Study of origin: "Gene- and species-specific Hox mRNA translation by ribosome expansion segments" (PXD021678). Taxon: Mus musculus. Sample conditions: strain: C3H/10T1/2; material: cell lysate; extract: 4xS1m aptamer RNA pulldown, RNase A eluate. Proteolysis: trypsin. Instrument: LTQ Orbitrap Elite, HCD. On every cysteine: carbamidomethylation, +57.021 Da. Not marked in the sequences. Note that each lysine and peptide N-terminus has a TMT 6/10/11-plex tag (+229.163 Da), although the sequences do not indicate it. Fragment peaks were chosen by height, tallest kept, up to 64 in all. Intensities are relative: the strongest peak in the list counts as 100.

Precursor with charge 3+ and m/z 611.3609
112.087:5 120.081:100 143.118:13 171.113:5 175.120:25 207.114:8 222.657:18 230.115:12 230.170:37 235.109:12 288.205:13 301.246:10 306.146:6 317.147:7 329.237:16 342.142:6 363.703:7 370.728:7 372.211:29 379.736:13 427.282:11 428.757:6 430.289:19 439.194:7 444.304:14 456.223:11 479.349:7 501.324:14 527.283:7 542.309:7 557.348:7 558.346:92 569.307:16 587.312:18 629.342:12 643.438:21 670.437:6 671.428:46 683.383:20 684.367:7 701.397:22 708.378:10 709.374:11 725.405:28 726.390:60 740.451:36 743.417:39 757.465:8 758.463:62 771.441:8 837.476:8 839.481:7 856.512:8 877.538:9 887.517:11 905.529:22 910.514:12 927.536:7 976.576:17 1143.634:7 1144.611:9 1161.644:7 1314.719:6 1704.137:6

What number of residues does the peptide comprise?
15 residues long.

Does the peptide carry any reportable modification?
The answer is no.

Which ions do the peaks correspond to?
y1 +R (175.120); y2 +L (288.205); y3 +R (444.304); y3++ (222.657); y6 +PSD (743.417); y6++ (372.211); y7 +I (856.512); y7++ (428.757); y8 +A (927.536); y10 +SF (1161.644); b1 +V (329.237); b2 +T (430.289); b3 +A (501.324); b4 +G (558.346); b5 +I (671.428); b6 +S (758.463); b7 +F (905.529); b8 +A (976.576); y3-NH3 (427.282); y4-NH3 (542.309); y5-NH3 (629.342); y6-H2O (725.405); y6-NH3 (726.390); y6-NH3++ (363.703); y7-NH3 (839.481); y8-NH3 (910.514); y10-H2O (1143.634); y10-NH3 (1144.611); y12-NH3 (1314.719); b6-H2O (740.451); b7-H2O (887.517); a1 (301.246); a5 (643.438); a7 (877.538); internal GI-CO (143.118); internal GI (171.113); internal SF-CO (207.114); internal TAG (230.115); internal SF (235.109); internal SFA (306.146); internal PSDR (456.223); internal PSDRL (569.307); R-NH3 immonium (112.087); F immonium (120.081); tag ion (230.170)

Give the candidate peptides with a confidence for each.
1. VTAGISFAIPSDRLR [0.98]

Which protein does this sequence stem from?
Serine protease HTRA2, mitochondrial (Htra2, Q9JIY5), residues 325 to 339; the same sequence is also encoded elsewhere (other genes: 1).

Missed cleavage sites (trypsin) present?
After R13; 1 in total.

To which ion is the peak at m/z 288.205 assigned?
Assignment for m/z 288.205: y2, i.e. the last 2 residues (LR), charge 1+.

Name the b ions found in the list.
b1, b2, b3, b4, b5, b6, b7 and b8.